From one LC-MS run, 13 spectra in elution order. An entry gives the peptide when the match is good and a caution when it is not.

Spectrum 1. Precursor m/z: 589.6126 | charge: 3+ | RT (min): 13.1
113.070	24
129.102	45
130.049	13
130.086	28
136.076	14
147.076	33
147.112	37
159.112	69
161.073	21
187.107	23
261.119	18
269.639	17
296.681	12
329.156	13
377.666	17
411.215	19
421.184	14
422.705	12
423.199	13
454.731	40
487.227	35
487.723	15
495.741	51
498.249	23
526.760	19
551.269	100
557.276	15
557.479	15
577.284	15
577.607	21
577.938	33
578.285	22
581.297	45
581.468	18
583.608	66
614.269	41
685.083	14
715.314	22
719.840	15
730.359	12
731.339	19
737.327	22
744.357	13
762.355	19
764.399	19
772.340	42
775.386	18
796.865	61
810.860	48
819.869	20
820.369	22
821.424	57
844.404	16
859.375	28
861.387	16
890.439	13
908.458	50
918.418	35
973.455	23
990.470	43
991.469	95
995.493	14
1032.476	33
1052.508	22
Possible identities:
* DGRGPMTGSSGGDR[Dimethyl]GGFK [85%]
Formula: C71H115N25O26S; Share of listed intensity explained: 46%; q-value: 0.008; Residues the ladder does not order: G2-R3, G4-M6, G12-D13, R14-G16
Interpreted peaks:
113.070	24	?
129.102	45	y1-H2O
130.049	13	?
130.086	28	y1-NH3
136.076	14	?
147.076	33	?
147.112	37	y1
159.112	69	?
161.073	21	?
187.107	23	?
261.119	18	?
269.639	17	?
296.681	12	y5++
329.156	13	b3
377.666	17	b8-H2O++
411.215	19	y8++
421.184	14	b9-H2O++
422.705	12	?
423.199	13	?
454.731	40	y9++
487.227	35	?
487.723	15	?
495.741	51	?
498.249	23	y10++
526.760	19	y11++
551.269	100	y17+++
557.276	15	?
557.479	15	?
577.284	15	y12++
577.607	21	?
577.938	33	?
578.285	22	?
581.297	45	?
581.468	18	?
583.608	66	precursor-H2O+++
614.269	41	b6
685.083	14	?
715.314	22	b7
719.840	15	y15++
730.359	12	?
731.339	19	?
737.327	22	b16++
744.357	13	?
762.355	19	?
764.399	19	y7
772.340	42	b8
775.386	18	?
796.865	61	?
810.860	48	b17++
819.869	20	?
820.369	22	?
821.424	57	y8
844.404	16	?
859.375	28	b9
861.387	16	?
890.439	13	y9-H2O
908.458	50	y9
918.418	35	?
973.455	23	?
990.470	43	?
991.469	95	?
995.493	14	y10
1032.476	33	?
1052.508	22	y11

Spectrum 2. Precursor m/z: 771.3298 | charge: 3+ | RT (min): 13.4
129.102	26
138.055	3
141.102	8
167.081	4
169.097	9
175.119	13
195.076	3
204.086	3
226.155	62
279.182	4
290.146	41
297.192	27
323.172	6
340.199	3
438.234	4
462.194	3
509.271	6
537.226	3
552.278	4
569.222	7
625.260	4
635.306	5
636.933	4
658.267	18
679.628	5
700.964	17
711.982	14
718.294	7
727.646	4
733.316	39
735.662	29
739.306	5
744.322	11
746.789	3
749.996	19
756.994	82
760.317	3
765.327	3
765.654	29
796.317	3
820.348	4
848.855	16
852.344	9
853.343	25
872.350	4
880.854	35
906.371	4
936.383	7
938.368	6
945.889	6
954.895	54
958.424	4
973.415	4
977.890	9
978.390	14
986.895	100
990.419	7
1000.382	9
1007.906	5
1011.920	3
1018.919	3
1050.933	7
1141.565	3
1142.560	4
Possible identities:
* [Carbamyl]-APKPDGPGGGPGGSHM[Oxidation]GGNYGDDR [75%]
Interpreted peaks:
129.102	26	?
138.055	3	?
141.102	8	?
167.081	4	?
169.097	9	?
175.119	13	y1
195.076	3	?
204.086	3	?
226.155	62	internal PK
279.182	4	?
290.146	41	y2
297.192	27	?
323.172	6	b3-NH3
340.199	3	b3
438.234	4	internal PKPD
462.194	3	y4
509.271	6	?
537.226	3	y10-CH4SO++
552.278	4	b5
569.222	7	y10++
625.260	4	y5
635.306	5	?
636.933	4	?
658.267	18	y21+++
679.628	5	?
700.964	17	y22+++
711.982	14	?
718.294	7	?
727.646	4	?
733.316	39	y23+++
735.662	29	?
739.306	5	y6
744.322	11	?
746.789	3	y15++
749.996	19	precursor-CH4SO+++
756.994	82	?
760.317	3	?
765.327	3	precursor-H2O+++
765.654	29	precursor-NH3+++
796.317	3	y7
820.348	4	y18-CH4SO++
848.855	16	y19-CH4SO++
852.344	9	y18++
853.343	25	y8
872.350	4	y19-NH3++
880.854	35	y19++
906.371	4	y20-CH4SO++
936.383	7	y9-CH4SO
938.368	6	y20++
945.889	6	b21-NH3++
954.895	54	y21-CH4SO++
958.424	4	?
973.415	4	?
977.890	9	y21-H2O++
978.390	14	y21-NH3++
986.895	100	y21++
990.419	7	?
1000.382	9	y9
1007.906	5	?
1011.920	3	b22++
1018.919	3	?
1050.933	7	y22++
1141.565	3	?
1142.560	4	?

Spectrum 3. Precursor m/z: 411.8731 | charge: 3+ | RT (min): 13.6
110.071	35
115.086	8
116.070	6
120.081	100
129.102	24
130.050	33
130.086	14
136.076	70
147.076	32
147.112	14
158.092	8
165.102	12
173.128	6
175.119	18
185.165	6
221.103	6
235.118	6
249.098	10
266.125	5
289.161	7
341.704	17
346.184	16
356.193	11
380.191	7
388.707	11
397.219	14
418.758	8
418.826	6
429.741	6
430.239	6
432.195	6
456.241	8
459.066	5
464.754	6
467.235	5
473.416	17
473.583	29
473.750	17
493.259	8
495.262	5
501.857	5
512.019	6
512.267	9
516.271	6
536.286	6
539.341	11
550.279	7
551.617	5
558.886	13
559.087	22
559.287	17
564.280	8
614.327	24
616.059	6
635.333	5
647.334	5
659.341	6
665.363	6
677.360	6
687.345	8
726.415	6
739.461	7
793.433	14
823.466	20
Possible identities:
* KAHLTNQYMQ [45%]
Interpreted peaks:
110.071	35	immonium H
115.086	8	?
116.070	6	?
120.081	100	?
129.102	24	?
130.050	33	y1-NH3
130.086	14	?
136.076	70	immonium Y
147.076	32	y1
147.112	14	?
158.092	8	?
165.102	12	?
173.128	6	?
175.119	18	?
185.165	6	?
221.103	6	?
235.118	6	?
249.098	10	?
266.125	5	?
289.161	7	?
341.704	17	?
346.184	16	?
356.193	11	?
380.191	7	?
388.707	11	b7-NH3++
397.219	14	b7++
418.758	8	?
418.826	6	?
429.741	6	?
430.239	6	?
432.195	6	?
456.241	8	?
459.066	5	?
464.754	6	?
467.235	5	?
473.416	17	?
473.583	29	?
473.750	17	?
493.259	8	?
495.262	5	?
501.857	5	?
512.019	6	?
512.267	9	?
516.271	6	?
536.286	6	?
539.341	11	?
550.279	7	?
551.617	5	?
558.886	13	?
559.087	22	?
559.287	17	?
564.280	8	?
614.327	24	?
616.059	6	?
635.333	5	?
647.334	5	?
659.341	6	?
665.363	6	b6
677.360	6	?
687.345	8	?
726.415	6	?
739.461	7	?
793.433	14	b7
823.466	20	?

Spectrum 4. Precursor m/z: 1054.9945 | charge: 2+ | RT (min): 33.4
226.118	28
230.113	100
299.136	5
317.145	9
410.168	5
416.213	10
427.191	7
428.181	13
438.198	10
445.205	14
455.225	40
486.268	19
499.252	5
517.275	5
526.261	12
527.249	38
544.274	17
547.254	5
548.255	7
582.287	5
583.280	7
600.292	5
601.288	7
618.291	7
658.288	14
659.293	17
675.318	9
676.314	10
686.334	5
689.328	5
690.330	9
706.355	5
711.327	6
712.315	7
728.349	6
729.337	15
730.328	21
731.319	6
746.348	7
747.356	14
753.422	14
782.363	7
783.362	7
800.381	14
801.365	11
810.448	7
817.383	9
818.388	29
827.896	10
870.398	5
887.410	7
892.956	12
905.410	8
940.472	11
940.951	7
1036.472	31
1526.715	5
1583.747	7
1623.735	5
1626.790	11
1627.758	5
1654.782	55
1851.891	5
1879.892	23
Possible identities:
* VRTEPGIGPEGNMSTGAPQPN [85%]
Formula: C87H141N27O32S; Share of listed intensity explained: 44%; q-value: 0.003; Residues the ladder does not order: V1-E4, P5-I7, P9-T15, P18-Q19, P20-N21
Interpreted peaks:
226.118	28	internal GAP
230.113	100	y2
299.136	5	?
317.145	9	internal STGA
410.168	5	?
416.213	10	?
427.191	7	?
428.181	13	?
438.198	10	y4-NH3
445.205	14	?
455.225	40	y4
486.268	19	b4
499.252	5	?
517.275	5	?
526.261	12	y5
527.249	38	?
544.274	17	?
547.254	5	?
548.255	7	?
582.287	5	?
583.280	7	y6
600.292	5	?
601.288	7	?
618.291	7	?
658.288	14	?
659.293	17	?
675.318	9	?
676.314	10	?
686.334	5	?
689.328	5	?
690.330	9	?
706.355	5	?
711.327	6	?
712.315	7	?
728.349	6	?
729.337	15	?
730.328	21	?
731.319	6	?
746.348	7	?
747.356	14	?
753.422	14	b7
782.363	7	?
783.362	7	b16-H2O++
800.381	14	?
801.365	11	?
810.448	7	b8
817.383	9	?
818.388	29	?
827.896	10	b17++
870.398	5	?
887.410	7	?
892.956	12	?
905.410	8	?
940.472	11	?
940.951	7	?
1036.472	31	?
1526.715	5	b15
1583.747	7	b16
1623.735	5	y17
1626.790	11	a17
1627.758	5	?
1654.782	55	b17
1851.891	5	a19
1879.892	23	b19

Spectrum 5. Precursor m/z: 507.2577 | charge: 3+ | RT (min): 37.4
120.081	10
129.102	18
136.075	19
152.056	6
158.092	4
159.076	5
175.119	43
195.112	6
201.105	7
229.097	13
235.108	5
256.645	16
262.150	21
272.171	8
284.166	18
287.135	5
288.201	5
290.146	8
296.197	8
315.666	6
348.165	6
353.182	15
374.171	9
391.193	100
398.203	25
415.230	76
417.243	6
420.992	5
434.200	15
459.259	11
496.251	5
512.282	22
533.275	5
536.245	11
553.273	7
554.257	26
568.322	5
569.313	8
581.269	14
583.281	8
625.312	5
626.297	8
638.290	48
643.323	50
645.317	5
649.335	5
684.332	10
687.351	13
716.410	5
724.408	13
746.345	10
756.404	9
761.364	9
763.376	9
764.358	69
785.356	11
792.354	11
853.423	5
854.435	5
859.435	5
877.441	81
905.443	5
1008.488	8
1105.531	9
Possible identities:
* KTGQPMIN[Ammonia-loss]LYTDR [75%]
Interpreted peaks:
120.081	10	?
129.102	18	?
136.075	19	immonium Y
152.056	6	?
158.092	4	y1-NH3
159.076	5	internal TG
175.119	43	y1
195.112	6	?
201.105	7	?
229.097	13	?
235.108	5	?
256.645	16	b5++
262.150	21	?
272.171	8	?
284.166	18	?
287.135	5	internal TGQ
288.201	5	?
290.146	8	y2
296.197	8	?
315.666	6	?
348.165	6	?
353.182	15	?
374.171	9	y3-NH3
391.193	100	y3
398.203	25	b4-NH3
415.230	76	b4
417.243	6	?
420.992	5	?
434.200	15	?
459.259	11	?
496.251	5	?
512.282	22	b5
533.275	5	?
536.245	11	y4-H2O
553.273	7	y9++
554.257	26	y4
568.322	5	?
569.313	8	?
581.269	14	?
583.281	8	?
625.312	5	b6-H2O
626.297	8	b6-NH3
638.290	48	?
643.323	50	b6
645.317	5	?
649.335	5	y5-H2O
684.332	10	?
687.351	13	?
716.410	5	?
724.408	13	?
746.345	10	y6-H2O
756.404	9	b7
761.364	9	?
763.376	9	?
764.358	69	y6
785.356	11	?
792.354	11	?
853.423	5	b8
854.435	5	?
859.435	5	y7-H2O
877.441	81	y7
905.443	5	?
1008.488	8	y8
1105.531	9	y9

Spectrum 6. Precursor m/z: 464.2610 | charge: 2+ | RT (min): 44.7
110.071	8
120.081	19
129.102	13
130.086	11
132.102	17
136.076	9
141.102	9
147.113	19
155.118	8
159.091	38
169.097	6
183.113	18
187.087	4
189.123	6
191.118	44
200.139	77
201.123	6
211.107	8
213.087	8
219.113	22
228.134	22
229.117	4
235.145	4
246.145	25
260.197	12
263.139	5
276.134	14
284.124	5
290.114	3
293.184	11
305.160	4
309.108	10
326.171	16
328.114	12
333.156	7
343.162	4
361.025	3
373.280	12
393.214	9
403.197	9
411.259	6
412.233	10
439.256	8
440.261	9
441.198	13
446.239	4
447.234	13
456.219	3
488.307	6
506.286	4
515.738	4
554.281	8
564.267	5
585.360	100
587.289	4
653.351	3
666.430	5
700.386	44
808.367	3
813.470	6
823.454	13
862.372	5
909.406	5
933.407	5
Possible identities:
* NLDIDPKL [95%]
Formula: C41H70N10O14; Share of listed intensity explained: 40%; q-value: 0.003; Residues the ladder does not order: I4-P6
Interpreted peaks:
110.071	8	?
120.081	19	?
129.102	13	?
130.086	11	?
132.102	17	y1
136.076	9	?
141.102	9	?
147.113	19	?
155.118	8	?
159.091	38	?
169.097	6	?
183.113	18	?
187.087	4	?
189.123	6	?
191.118	44	?
200.139	77	a2
201.123	6	?
211.107	8	b2-NH3
213.087	8	?
219.113	22	?
228.134	22	b2
229.117	4	?
235.145	4	?
246.145	25	?
260.197	12	y2
263.139	5	?
276.134	14	?
284.124	5	?
290.114	3	?
293.184	11	y5++
305.160	4	?
309.108	10	?
326.171	16	internal IDP
328.114	12	?
333.156	7	?
343.162	4	b3
361.025	3	?
373.280	12	?
393.214	9	?
403.197	9	?
411.259	6	?
412.233	10	?
439.256	8	?
440.261	9	?
441.198	13	internal DIDP
446.239	4	?
447.234	13	?
456.219	3	?
488.307	6	?
506.286	4	?
515.738	4	?
554.281	8	?
564.267	5	?
585.360	100	y5
587.289	4	?
653.351	3	?
666.430	5	?
700.386	44	y6
808.367	3	?
813.470	6	y7
823.454	13	?
862.372	5	?
909.406	5	?
933.407	5	?

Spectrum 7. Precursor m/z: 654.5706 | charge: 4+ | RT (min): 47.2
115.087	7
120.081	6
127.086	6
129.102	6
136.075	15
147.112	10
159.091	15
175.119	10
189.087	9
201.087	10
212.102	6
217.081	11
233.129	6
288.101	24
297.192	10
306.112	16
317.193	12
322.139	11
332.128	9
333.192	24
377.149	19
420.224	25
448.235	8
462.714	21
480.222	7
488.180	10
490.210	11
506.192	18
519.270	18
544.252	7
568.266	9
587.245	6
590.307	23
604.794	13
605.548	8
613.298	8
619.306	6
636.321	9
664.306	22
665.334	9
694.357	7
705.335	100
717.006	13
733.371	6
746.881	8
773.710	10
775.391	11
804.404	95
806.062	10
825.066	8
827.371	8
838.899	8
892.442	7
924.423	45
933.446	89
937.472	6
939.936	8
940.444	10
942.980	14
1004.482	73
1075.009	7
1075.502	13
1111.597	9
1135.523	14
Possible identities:
* AAGPGLGNVAMGPR[Methyl]QHYPYGGPYDR [35%]
Interpreted peaks:
115.087	7	a2
120.081	6	?
127.086	6	?
129.102	6	?
136.075	15	immonium Y
147.112	10	?
159.091	15	?
175.119	10	y1
189.087	9	?
201.087	10	?
212.102	6	?
217.081	11	?
233.129	6	?
288.101	24	?
297.192	10	?
306.112	16	?
317.193	12	?
322.139	11	?
332.128	9	?
333.192	24	?
377.149	19	?
420.224	25	?
448.235	8	?
462.714	21	y8++
480.222	7	?
488.180	10	?
490.210	11	?
506.192	18	?
519.270	18	?
544.252	7	y9++
568.266	9	?
587.245	6	?
590.307	23	?
604.794	13	y22++++
605.548	8	?
613.298	8	?
619.306	6	?
636.321	9	?
664.306	22	y6
665.334	9	?
694.357	7	?
705.335	100	?
717.006	13	y19+++
733.371	6	?
746.881	8	?
773.710	10	y21+++
775.391	11	?
804.404	95	?
806.062	10	y22+++
825.066	8	y23+++
827.371	8	y7
838.899	8	y14++
892.442	7	?
924.423	45	y8
933.446	89	?
937.472	6	?
939.936	8	y16++
940.444	10	y16++ isotope
942.980	14	?
1004.482	73	?
1075.009	7	y19++
1075.502	13	y19++ isotope
1111.597	9	?
1135.523	14	?

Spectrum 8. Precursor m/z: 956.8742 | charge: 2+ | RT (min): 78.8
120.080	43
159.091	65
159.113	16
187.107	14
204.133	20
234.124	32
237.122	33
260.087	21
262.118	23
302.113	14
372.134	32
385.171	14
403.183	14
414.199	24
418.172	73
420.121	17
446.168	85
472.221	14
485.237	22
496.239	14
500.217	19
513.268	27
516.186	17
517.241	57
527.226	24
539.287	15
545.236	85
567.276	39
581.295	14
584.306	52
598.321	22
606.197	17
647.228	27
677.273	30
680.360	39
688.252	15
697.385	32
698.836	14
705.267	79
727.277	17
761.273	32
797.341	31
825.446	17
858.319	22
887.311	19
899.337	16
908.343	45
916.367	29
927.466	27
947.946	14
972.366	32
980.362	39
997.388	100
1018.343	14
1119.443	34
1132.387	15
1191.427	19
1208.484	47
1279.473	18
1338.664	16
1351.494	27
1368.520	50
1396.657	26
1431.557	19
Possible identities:
* SGDWVC[Carbamidomethyl]PNPSC[Carbamidomethyl]GNMNFA [90%]
Formula: C79H113N23O27S3; Share of listed intensity explained: 51%; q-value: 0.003; Residues the ladder does not order: S1-D3, P7-N8, P9-N13, M14-N15, F16-A17
Interpreted peaks:
120.080	43	immonium F
159.091	65	immonium W
159.113	16	?
187.107	14	?
204.133	20	?
234.124	32	?
237.122	33	y2
260.087	21	b3
262.118	23	?
302.113	14	?
372.134	32	internal C[Carbamidomethyl]PN
385.171	14	?
403.183	14	?
414.199	24	?
418.172	73	a4
420.121	17	?
446.168	85	b4
472.221	14	?
485.237	22	?
496.239	14	?
500.217	19	?
513.268	27	?
516.186	17	internal PSC[Carbamidomethyl]GN
517.241	57	a5
527.226	24	b5-H2O
539.287	15	?
545.236	85	b5
567.276	39	?
581.295	14	?
584.306	52	?
598.321	22	?
606.197	17	?
647.228	27	internal PSC[Carbamidomethyl]GNM
677.273	30	a6
680.360	39	?
688.252	15	?
697.385	32	?
698.836	14	?
705.267	79	b6
727.277	17	?
761.273	32	?
797.341	31	?
825.446	17	?
858.319	22	?
887.311	19	?
899.337	16	b8-NH3
908.343	45	?
916.367	29	b8
927.466	27	?
947.946	14	?
972.366	32	?
980.362	39	y9-NH3
997.388	100	y9
1018.343	14	?
1119.443	34	?
1132.387	15	?
1191.427	19	?
1208.484	47	y11
1279.473	18	?
1338.664	16	?
1351.494	27	y12-NH3
1368.520	50	y12
1396.657	26	?
1431.557	19	b13

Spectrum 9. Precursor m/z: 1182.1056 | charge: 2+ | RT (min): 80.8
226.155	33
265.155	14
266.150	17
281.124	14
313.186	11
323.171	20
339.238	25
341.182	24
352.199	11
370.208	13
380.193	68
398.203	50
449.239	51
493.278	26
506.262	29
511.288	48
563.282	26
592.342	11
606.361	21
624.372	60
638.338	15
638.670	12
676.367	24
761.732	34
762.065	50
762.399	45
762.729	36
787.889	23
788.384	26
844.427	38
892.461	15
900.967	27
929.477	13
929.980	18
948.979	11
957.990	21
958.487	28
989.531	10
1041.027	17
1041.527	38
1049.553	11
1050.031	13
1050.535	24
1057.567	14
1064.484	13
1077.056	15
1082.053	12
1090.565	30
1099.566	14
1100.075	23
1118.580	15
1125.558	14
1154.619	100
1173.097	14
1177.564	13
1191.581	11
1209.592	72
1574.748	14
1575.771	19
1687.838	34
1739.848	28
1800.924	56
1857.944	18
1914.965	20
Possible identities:
* IPKPSTPPGSSC[Carbamidomethyl]PPGNILGGPSVF [99%]
Formula: C106H167N27O32S; Share of listed intensity explained: 70%; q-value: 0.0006; Residues the ladder does not order: P2-K3, P4-T6, P7-S11, P14-N16, P21-S22
Interpreted peaks:
226.155	33	internal PK
265.155	14	y2
266.150	17	?
281.124	14	?
313.186	11	internal KPS
323.171	20	?
339.238	25	b3
341.182	24	internal GPSV
352.199	11	?
370.208	13	?
380.193	68	?
398.203	50	?
449.239	51	y4
493.278	26	?
506.262	29	y5
511.288	48	internal PKPST
563.282	26	y6
592.342	11	internal PPGNIL
606.361	21	b6-H2O
624.372	60	b6
638.338	15	?
638.670	12	?
676.367	24	y7
761.732	34	?
762.065	50	?
762.399	45	?
762.729	36	?
787.889	23	b16++
788.384	26	b16++ isotope
844.427	38	b17++
892.461	15	b18-NH3++
900.967	27	b18++
929.477	13	b19++
929.980	18	b19++ isotope
948.979	11	b20-H2O++
957.990	21	b20++
958.487	28	b20++ isotope
989.531	10	?
1041.027	17	b22-H2O++
1041.527	38	b22-NH3++
1049.553	11	b11
1050.031	13	b22++
1050.535	24	b22++ isotope
1057.567	14	y11
1064.484	13	?
1077.056	15	?
1082.053	12	?
1090.565	30	b23-H2O++
1099.566	14	b23++
1100.075	23	b23++ isotope
1118.580	15	?
1125.558	14	y23++
1154.619	100	y12
1173.097	14	precursor-H2O++
1177.564	13	?
1191.581	11	b12-H2O
1209.592	72	b12
1574.748	14	b16
1575.771	19	?
1687.838	34	b17
1739.848	28	y18
1800.924	56	b18
1857.944	18	b19
1914.965	20	b20

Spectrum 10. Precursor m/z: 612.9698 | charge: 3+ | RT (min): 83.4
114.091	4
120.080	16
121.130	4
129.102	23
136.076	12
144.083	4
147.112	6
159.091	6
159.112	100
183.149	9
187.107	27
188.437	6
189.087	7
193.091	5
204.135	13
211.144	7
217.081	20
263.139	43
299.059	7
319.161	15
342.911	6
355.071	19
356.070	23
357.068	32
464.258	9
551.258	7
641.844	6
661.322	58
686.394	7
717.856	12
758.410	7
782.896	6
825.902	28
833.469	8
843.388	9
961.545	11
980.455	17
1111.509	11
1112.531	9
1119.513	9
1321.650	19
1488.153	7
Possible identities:
* SVSELPIMHQDWLN[Ammonia-loss]GK [50%]
* SVSELPIMHQ[Ammonia-loss]DWLNGK [20%]
The fragments leave the site open.
Interpreted peaks for the first candidate:
114.091	4	?
120.080	16	?
121.130	4	?
129.102	23	y1-H2O
136.076	12	?
144.083	4	?
147.112	6	y1
159.091	6	immonium W
159.112	100	a2
183.149	9	internal LP-CO
187.107	27	b2
188.437	6	?
189.087	7	internal SE-CO
193.091	5	?
204.135	13	y2
211.144	7	internal LP
217.081	20	internal SE
263.139	43	?
299.059	7	?
319.161	15	?
342.911	6	?
355.071	19	?
356.070	23	?
357.068	32	?
464.258	9	?
551.258	7	?
641.844	6	?
661.322	58	y11++
686.394	7	?
717.856	12	y12++
758.410	7	?
782.896	6	?
825.902	28	y14++
833.469	8	?
843.388	9	y7
961.545	11	?
980.455	17	y8
1111.509	11	y9
1112.531	9	?
1119.513	9	?
1321.650	19	y11
1488.153	7	?

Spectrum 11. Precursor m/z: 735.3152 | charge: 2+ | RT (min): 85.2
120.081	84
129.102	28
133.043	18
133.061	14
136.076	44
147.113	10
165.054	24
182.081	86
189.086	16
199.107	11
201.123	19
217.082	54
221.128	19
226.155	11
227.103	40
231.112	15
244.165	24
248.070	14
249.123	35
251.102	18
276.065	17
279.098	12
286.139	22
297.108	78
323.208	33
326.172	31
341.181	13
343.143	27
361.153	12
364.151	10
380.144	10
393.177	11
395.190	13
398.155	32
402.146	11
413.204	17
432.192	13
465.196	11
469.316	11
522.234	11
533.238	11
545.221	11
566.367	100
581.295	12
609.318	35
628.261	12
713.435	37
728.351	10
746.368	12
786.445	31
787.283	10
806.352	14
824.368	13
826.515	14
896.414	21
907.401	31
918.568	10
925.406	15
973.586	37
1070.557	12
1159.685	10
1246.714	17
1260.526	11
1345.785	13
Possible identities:
* LSC[Carbamidomethyl]ATSGFTFTDY [99%]
Formula: C65H92N14O23S; Share of listed intensity explained: 39%; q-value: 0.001; Residues the ladder does not order: L1-S2, S6-F8
Interpreted peaks:
120.081	84	immonium F
129.102	28	?
133.043	18	immonium C(cam)
133.061	14	?
136.076	44	immonium Y
147.113	10	?
165.054	24	?
182.081	86	y1
189.086	16	?
199.107	11	?
201.123	19	b2
217.082	54	?
221.128	19	?
226.155	11	?
227.103	40	?
231.112	15	?
244.165	24	?
248.070	14	?
249.123	35	?
251.102	18	?
276.065	17	?
279.098	12	y2-H2O
286.139	22	?
297.108	78	y2
323.208	33	?
326.172	31	?
341.181	13	?
343.143	27	b3-H2O
361.153	12	b3
364.151	10	internal FTD
380.144	10	y3-H2O
393.177	11	internal TSGF
395.190	13	?
398.155	32	y3
402.146	11	?
413.204	17	?
432.192	13	b4
465.196	11	internal TFTD
469.316	11	?
522.234	11	?
533.238	11	b5
545.221	11	y4
566.367	100	?
581.295	12	?
609.318	35	?
628.261	12	y5-H2O
713.435	37	?
728.351	10	?
746.368	12	?
786.445	31	?
787.283	10	?
806.352	14	b8-H2O
824.368	13	b8
826.515	14	?
896.414	21	?
907.401	31	b9-H2O
918.568	10	?
925.406	15	b9
973.586	37	?
1070.557	12	?
1159.685	10	?
1246.714	17	?
1260.526	11	?
1345.785	13	?

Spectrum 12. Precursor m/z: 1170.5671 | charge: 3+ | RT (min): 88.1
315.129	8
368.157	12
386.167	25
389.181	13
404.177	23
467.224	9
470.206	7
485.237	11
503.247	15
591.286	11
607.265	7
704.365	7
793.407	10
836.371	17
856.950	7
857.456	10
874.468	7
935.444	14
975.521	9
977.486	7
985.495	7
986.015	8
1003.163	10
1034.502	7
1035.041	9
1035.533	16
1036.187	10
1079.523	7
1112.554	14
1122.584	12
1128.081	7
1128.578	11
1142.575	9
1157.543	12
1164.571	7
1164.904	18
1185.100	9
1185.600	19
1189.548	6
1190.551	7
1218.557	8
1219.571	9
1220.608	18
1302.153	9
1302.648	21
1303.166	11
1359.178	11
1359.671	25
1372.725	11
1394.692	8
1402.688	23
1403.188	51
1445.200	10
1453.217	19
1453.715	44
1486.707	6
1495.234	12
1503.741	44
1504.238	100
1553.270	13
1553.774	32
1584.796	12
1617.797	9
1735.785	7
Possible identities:
* SSTGAVTTSN[Deamidated]YANWVQEKPDHLFTGLIGGTSNR [50%]
* SSTGAVTTSNYANWVQEKPDHLFTGLIGGTSNR via the M+1 peak [20%]
* SSTGAVTTSNYAN[Deamidated]WVQEKPDHLFTGLIGGTSNR [10%]
Interpreted peaks for the first candidate:
315.129	8	b4-H2O
368.157	12	?
386.167	25	b5-H2O
389.181	13	?
404.177	23	b5
467.224	9	?
470.206	7	?
485.237	11	b6-H2O
503.247	15	b6
591.286	11	y6
607.265	7	?
704.365	7	y7
793.407	10	?
836.371	17	?
856.950	7	y16++
857.456	10	y9-NH3
874.468	7	y9
935.444	14	?
975.521	9	y10
977.486	7	?
985.495	7	y18++
986.015	8	?
1003.163	10	?
1034.502	7	?
1035.041	9	y19++
1035.533	16	?
1036.187	10	?
1079.523	7	?
1112.554	14	y31+++
1122.584	12	y11
1128.081	7	y20++
1128.578	11	y20++ isotope
1142.575	9	?
1157.543	12	?
1164.571	7	precursor-H2O+++
1164.904	18	precursor-NH3+++
1185.100	9	y21++
1185.600	19	y21++ isotope
1189.548	6	?
1190.551	7	?
1218.557	8	?
1219.571	9	?
1220.608	18	y22++
1302.153	9	y23++
1302.648	21	y23++ isotope
1303.166	11	?
1359.178	11	?
1359.671	25	y24++
1372.725	11	y13
1394.692	8	y25-NH3++
1402.688	23	?
1403.188	51	y25++
1445.200	10	y26-NH3++
1453.217	19	?
1453.715	44	y26++
1486.707	6	?
1495.234	12	y27-H2O++
1503.741	44	?
1504.238	100	y27++
1553.270	13	?
1553.774	32	y28++
1584.796	12	y15
1617.797	9	y30++
1735.785	7	?

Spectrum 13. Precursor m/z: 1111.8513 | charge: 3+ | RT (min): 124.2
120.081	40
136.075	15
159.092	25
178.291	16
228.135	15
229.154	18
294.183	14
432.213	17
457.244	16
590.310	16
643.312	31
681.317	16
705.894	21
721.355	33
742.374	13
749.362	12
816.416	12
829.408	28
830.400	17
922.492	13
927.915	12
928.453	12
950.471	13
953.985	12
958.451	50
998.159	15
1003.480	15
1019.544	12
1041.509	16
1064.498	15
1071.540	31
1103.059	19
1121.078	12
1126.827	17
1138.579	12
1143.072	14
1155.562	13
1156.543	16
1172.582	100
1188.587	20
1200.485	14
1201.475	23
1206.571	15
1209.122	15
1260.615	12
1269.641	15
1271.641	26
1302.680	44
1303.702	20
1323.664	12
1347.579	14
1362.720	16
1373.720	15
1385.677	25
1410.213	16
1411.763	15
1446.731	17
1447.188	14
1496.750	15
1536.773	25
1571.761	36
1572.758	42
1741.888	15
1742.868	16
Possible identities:
* SEQDNSDNNTIFVQGLGENVTIESVADYFK [90%]
Formula: C143H217N37O55; Share of listed intensity explained: 44%; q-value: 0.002; Residues the ladder does not order: S1-Q14, G15-L16, G17-E18, A26-D27, F29-K30
Interpreted peaks:
120.081	40	immonium F
136.075	15	immonium Y
159.092	25	?
178.291	16	?
228.135	15	internal VQ
229.154	18	?
294.183	14	y2
432.213	17	?
457.244	16	y3
590.310	16	?
643.312	31	y5
681.317	16	?
705.894	21	?
721.355	33	?
742.374	13	y6
749.362	12	y13-NH3++
816.416	12	?
829.408	28	y7
830.400	17	?
922.492	13	?
927.915	12	?
928.453	12	?
950.471	13	?
953.985	12	?
958.451	50	y8
998.159	15	?
1003.480	15	?
1019.544	12	?
1041.509	16	?
1064.498	15	?
1071.540	31	y9
1103.059	19	?
1121.078	12	?
1126.827	17	?
1138.579	12	?
1143.072	14	?
1155.562	13	y10-NH3
1156.543	16	?
1172.582	100	y10
1188.587	20	?
1200.485	14	b11-H2O
1201.475	23	b11-NH3
1206.571	15	?
1209.122	15	?
1260.615	12	?
1269.641	15	?
1271.641	26	y11
1302.680	44	?
1303.702	20	?
1323.664	12	?
1347.579	14	?
1362.720	16	?
1373.720	15	?
1385.677	25	y12
1410.213	16	?
1411.763	15	?
1446.731	17	?
1447.188	14	?
1496.750	15	y13-H2O
1536.773	25	?
1571.761	36	y14
1572.758	42	y14 isotope
1741.888	15	y16
1742.868	16	?

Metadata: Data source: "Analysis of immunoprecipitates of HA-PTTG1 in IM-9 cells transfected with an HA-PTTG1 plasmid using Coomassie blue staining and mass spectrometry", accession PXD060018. The origin of the sample is Homo sapiens. The sample was digested using trypsin. How were the spectra acquired? On LTQ Orbitrap, using HCD.